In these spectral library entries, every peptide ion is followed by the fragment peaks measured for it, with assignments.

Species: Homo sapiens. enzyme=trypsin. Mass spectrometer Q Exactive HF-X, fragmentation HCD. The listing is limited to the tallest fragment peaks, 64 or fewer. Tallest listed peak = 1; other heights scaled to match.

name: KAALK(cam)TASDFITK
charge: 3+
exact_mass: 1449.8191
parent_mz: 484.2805
mass: [101.108,116.071,120.081,129.102,130.086,136.076,141.102,143.081,147.113,155.118,161.092,169.098,183.113,185.128,186.124,200.139,230.149,240.170,248.160,248.684,262.681,276.678,282.181,299.207,302.424,304.199,348.724,350.133,356.266,361.244,384.258,457.594,463.599,463.749,472.264,478.604,508.312,523.289,531.800,534.293,536.788,537.282,542.328,545.799,569.375,590.833,617.347,623.340,626.351,639.358,652.872,661.870,710.371,778.409,781.411,815.427,864.447,882.456,926.489,943.509,962.496,1067.582,1073.562,1090.580]
intensity: [0.046,0.059,0.425,1.000,0.256,0.053,0.110,0.071,0.420,0.127,0.071,0.131,0.137,0.055,0.240,0.048,0.159,0.308,0.551,0.218,0.046,0.066,0.076,0.058,0.047,0.065,0.044,0.070,0.045,0.103,0.063,0.065,0.081,0.188,0.229,0.417,0.175,0.133,0.143,0.213,0.048,0.055,0.067,0.156,0.047,0.116,0.053,0.105,0.249,0.063,0.118,0.488,0.358,0.090,0.294,0.071,0.052,0.439,0.063,0.043,0.082,0.053,0.045,0.112]
ann: ["a1","y2-NH3^2+","immonium F","y1-H2O","y1-NH3",null,null,"AA internal","y1",null,null,null,"b2-NH3","AL internal",null,"b2","y2-H2O",null,"y2",null,null,"b5-NH3^2+",null,"LK(cam) internal",null,null,null,"SDF internal","a4","y3","b4",null,null,"b9-NH3^2+","b9^2+","prec-NH3^3+","y4",null,null,"y9^2+","b10-H2O^2+","b10-NH3^2+",null,"b10^2+","b5","y10^2+","y11-H2O^2+","y5","y11^2+",null,"b12^2+","y12^2+","y6",null,"y7",null,"y8-H2O","y8","b9-NH3","b9",null,"y9","b10-NH3","b10"]
Confidence: good

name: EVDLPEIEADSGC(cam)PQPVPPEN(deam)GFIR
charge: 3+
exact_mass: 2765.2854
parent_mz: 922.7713
mass: [103.383,115.087,121.028,126.055,133.043,134.263,138.055,155.349,159.672,163.111,169.134,175.119,178.687,183.114,186.076,198.123,201.124,204.086,211.107,226.118,227.102,227.124,229.117,236.466,243.135,274.091,288.201,302.428,305.089,326.136,330.872,340.186,344.145,366.137,386.150,405.212,417.209,422.239,429.234,439.179,457.227,465.737,469.229,492.293,607.317,620.197,655.292,665.298,683.323,736.357,796.407,812.367,816.369,833.411,845.304,912.450,930.467,959.377,1111.529,1126.589,1128.609,1184.479,1351.678,2831.602]
intensity: [0.029,0.105,0.022,0.037,0.042,0.023,0.119,0.026,0.024,0.025,0.145,0.050,0.026,0.028,0.034,0.039,0.037,0.083,0.044,0.438,0.102,0.030,0.027,0.025,0.033,0.057,0.025,0.077,0.028,0.150,0.025,0.086,0.193,0.039,0.035,0.052,0.050,0.085,0.043,0.041,0.067,0.749,0.104,0.271,0.088,0.030,0.059,0.028,0.066,0.030,0.062,0.028,0.029,0.097,0.041,0.105,1.000,0.065,0.030,0.516,0.052,0.035,0.078,0.043]
ann: [null,null,null,null,"immonium C(cam)",null,null,null,null,null,null,"y1",null,null,null,"PQ-CO internal","a2",null,"b2-H2O","PQ internal","PE internal",null,"b2",null,"EI internal",null,"y2",null,"SGC(cam) internal","b3-H2O",null,"LPE internal","b3",null,"C(cam)PQ internal",null,"y7^2+","PQPV internal","a4","PPEN(deam) internal","b4","y8^2+","PEIE internal","y4","y5",null,"PEIEAD internal",null,"b6","y6","b7",null,null,"y7",null,"y8-H2O","y8",null,"b10","y10",null,null,"y12",null]
Confidence: firm

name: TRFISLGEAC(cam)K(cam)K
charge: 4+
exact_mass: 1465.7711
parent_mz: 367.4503
mass: [110.071,120.081,126.091,129.102,136.076,141.066,143.117,147.113,157.060,159.076,159.113,173.128,175.086,175.119,187.071,201.101,201.123,202.101,207.113,214.365,226.117,236.653,241.129,244.129,245.660,249.159,258.156,258.695,275.208,282.152,288.201,302.434,315.156,332.229,333.705,337.668,350.688,351.940,352.674,375.184,377.229,389.263,405.223,409.215,418.759,422.251,431.724,444.758,453.268,475.243,479.787,490.313,492.258,518.304,529.344,559.334,563.297,577.346,587.329,599.355,605.336,666.407,692.341,749.365]
intensity: [0.211,0.392,0.063,0.425,0.689,0.139,0.068,0.149,0.173,0.181,0.081,1.000,0.064,0.187,0.203,0.065,0.175,0.066,0.168,0.130,0.077,0.085,0.367,0.063,0.557,0.112,0.584,0.060,0.071,0.072,0.077,0.101,0.121,0.114,0.334,0.083,0.062,0.083,0.119,0.586,0.201,0.073,0.539,0.078,0.115,0.184,0.190,0.076,0.371,0.124,0.075,0.150,0.147,0.184,0.228,0.085,0.305,0.078,0.154,0.100,0.194,0.118,0.142,0.585]
ann: [null,"immonium F",null,"y1-H2O",null,null,null,"y1",null,null,null,null,null,null,null,null,null,null,null,null,null,null,"b2-NH3",null,null,null,"b2",null,null,"y4^2+",null,null,null,"y2",null,"y5-H2O^2+",null,null,null,"y6^2+","a3",null,"b3",null,null,null,"y7^2+",null,null,"y8^2+",null,"a4","y3","b4",null,null,"y4","a5","b5-H2O",null,"b5",null,"y5","y6"]
Confidence: good